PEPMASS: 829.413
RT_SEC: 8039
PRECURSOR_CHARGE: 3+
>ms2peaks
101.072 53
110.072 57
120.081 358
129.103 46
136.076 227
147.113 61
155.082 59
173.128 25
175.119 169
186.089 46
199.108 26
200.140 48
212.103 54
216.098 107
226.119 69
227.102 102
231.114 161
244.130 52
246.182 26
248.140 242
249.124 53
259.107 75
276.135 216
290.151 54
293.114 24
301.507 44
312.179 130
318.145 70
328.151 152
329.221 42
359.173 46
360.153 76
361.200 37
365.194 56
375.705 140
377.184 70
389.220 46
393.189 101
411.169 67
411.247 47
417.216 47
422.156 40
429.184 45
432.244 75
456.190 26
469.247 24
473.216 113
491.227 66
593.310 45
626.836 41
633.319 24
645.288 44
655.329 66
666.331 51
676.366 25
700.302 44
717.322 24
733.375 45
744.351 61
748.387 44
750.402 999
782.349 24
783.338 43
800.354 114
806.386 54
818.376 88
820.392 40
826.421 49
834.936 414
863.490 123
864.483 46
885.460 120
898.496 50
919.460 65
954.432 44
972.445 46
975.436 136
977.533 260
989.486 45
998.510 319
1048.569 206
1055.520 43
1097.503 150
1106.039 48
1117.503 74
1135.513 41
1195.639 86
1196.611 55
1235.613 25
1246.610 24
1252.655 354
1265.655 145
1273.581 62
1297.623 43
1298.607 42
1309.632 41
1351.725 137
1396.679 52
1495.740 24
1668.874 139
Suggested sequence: QFTNPETPGYVGFANLPNQVHR
Confidence in the match: secure, 99%
Formula: C112H164N32O33; Monoisotopic mass: 2485.2139 Da; Intensity explained: 75%; Precursor neutral mass: 2485.217 Da; Termini: one end was not made by the enzyme
Assignments:
101.072,a1
110.072,H immonium
120.081,F immonium
136.076,Y immonium
155.082,PG internal
175.119,y1
186.089,AN internal
199.108,TP internal
212.103,NP internal
216.098,TN internal
227.102,PE internal
231.114,FT-H2O internal
248.140,a2
249.124,FT internal
259.107,b2-NH3
276.135,b2
312.179,y2
318.145,PGY internal
328.151,PET internal
359.173,b3-H2O
360.153,b3-NH3
365.194,QVH internal
375.705,y6^2
377.184,b3
411.247,y3
417.216,PGYV internal
432.244,y7^2
473.216,b4-H2O
491.227,b4
626.836,y11^2
645.288,PETPGY internal
676.366,y12^2
700.302,b6-NH3
717.322,b6
733.375,y6-NH3
750.402,y6
800.354,b7-H2O
818.376,b7
826.421,y15-NH3^2
834.936,y15^2
863.490,y7
885.460,y16^2
954.432,b9-H2O
972.445,b9
977.533,y8
998.510,y18^2
1048.569,y9
1055.520,y19^2
1117.503,b10-H2O
1135.513,b10
1195.639,y10
1252.655,y11
1273.581,b12-H2O
1351.725,y12
1668.874,y15

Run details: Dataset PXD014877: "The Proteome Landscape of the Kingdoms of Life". Enzymatic digestion was performed using trypsin. Fragmentation by HCD; spectra measured on Q Exactive.